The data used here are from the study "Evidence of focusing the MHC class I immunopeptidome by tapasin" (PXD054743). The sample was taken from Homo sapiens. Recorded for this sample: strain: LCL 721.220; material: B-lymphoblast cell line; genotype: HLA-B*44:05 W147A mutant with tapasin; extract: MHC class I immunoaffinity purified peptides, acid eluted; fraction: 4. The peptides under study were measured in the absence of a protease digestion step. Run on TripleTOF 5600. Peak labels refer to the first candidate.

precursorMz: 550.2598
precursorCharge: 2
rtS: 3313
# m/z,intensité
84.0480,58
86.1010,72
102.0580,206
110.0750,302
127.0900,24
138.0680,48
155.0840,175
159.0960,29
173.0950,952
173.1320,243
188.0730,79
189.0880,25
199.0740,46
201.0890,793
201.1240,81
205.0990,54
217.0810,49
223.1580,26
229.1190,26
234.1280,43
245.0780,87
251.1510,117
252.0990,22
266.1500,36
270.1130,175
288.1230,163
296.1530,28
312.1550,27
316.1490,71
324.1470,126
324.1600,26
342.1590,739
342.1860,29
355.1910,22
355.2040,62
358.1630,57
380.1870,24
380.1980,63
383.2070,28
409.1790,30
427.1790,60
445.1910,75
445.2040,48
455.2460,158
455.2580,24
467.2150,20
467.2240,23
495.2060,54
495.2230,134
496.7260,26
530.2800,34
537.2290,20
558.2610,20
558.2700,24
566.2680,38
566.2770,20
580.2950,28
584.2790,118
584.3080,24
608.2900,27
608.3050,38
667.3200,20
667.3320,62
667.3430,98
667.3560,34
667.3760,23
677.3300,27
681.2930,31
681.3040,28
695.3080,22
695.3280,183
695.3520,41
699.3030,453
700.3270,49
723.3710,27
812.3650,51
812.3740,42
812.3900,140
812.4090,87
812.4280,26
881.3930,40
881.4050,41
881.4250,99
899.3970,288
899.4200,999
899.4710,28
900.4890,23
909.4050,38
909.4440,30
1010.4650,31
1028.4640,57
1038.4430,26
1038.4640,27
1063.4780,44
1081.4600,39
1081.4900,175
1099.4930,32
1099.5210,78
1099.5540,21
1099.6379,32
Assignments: 205.0990 [y1 +W], 342.1590 [y2 +H], 455.2460 [y3 +L], 584.2790 [y4 +E], 699.3030 [y5 +D], 812.3900 [y6 +L], 899.4200 [y7 +S], 1028.4640 [y8 +E], 201.0890 [b2 +AE], 288.1230 [b3 +S], 324.1470 [y2-H2O], 566.2680 [y4-H2O], 681.3040 [y5-H2O], 881.4250 [y7-H2O], 1010.4650 [y8-H2O], 270.1130 [b3-H2O], 383.2070 [b4-H2O], 173.0950 [a2], 1099.5210 [precursor], 173.1320 [internal SL-CO], 189.0880 [internal ES-CO], 199.0740 [internal ES-H2O], 201.1240 [internal SL], 217.0810 [internal ES], 223.1580 [internal LH-CO], 229.1190 [internal LD], 245.0780 [internal DE], 251.1510 [internal LH], 316.1490 [internal SLD], 358.1630 [internal LDE], 380.1980 [internal ELH], 445.1910 [internal ESLD], 495.2230 [internal DELH], 102.0580 [E immonium]
Peptide: AESLDELHW (prob. 99%)
Elemental formula: C49H70N12O17
Monoisotopic mass: 1098.4982 Da
Mass error: +6.2 ppm
Intensity explained: 66%
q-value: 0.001
Protein: Mannosyl-oligosaccharide glucosidase (MOGS, Q13724)
Observed mass: 1098.505 Da
Stretches of unproven order: none